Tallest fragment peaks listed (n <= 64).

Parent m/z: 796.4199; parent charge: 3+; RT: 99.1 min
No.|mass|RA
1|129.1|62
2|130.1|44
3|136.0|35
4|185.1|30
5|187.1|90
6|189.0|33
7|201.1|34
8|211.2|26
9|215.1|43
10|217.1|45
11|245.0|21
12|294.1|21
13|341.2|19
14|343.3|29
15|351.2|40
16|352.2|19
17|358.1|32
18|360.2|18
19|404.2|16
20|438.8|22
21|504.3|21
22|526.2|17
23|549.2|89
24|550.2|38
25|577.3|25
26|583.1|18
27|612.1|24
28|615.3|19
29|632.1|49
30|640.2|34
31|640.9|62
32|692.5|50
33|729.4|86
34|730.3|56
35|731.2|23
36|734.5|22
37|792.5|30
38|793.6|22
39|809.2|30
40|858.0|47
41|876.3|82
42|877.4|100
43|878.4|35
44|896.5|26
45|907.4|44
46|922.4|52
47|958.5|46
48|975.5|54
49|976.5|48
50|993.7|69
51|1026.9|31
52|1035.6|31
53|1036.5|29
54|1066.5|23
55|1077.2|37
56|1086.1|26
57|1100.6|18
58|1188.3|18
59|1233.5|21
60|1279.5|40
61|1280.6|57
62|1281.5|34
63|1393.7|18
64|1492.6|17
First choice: SEGQATVIQQLEQTIEDLRTK (90%)
Chemical formula: C100H171N29O38 | Error: +1.6 ppm | Intensity explained: 19% | Cleavages seen: 7 of 20 | Taxon: Mus musculus | Observed mass: 2386.238 Da
Fragment assignments:
404.2,y(3)
632.1,y(5)
975.5,y(8)
858.0,y(14)^2
907.4,y(15)^2
993.7,y(17)^2
1086.1,y(19)^2
217.1,b(2)
129.1,y(1)-H2O
615.3,y(5)-NH3
189.0,a(2)

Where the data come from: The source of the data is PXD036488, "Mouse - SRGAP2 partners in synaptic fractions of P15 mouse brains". Sample: Mus musculus. The sample: strain: Swiss; material: brain synaptic membrane fraction; time: postnatal day 15; extract: co-immunoprecipitation, on-bead tryptic digest. The peptides result from digestion with trypsin. The measurements used Orbitrap Fusion as the mass spectrometer and HCD for fragmentation. MS2 resolution: low (0.5 m/z tolerance).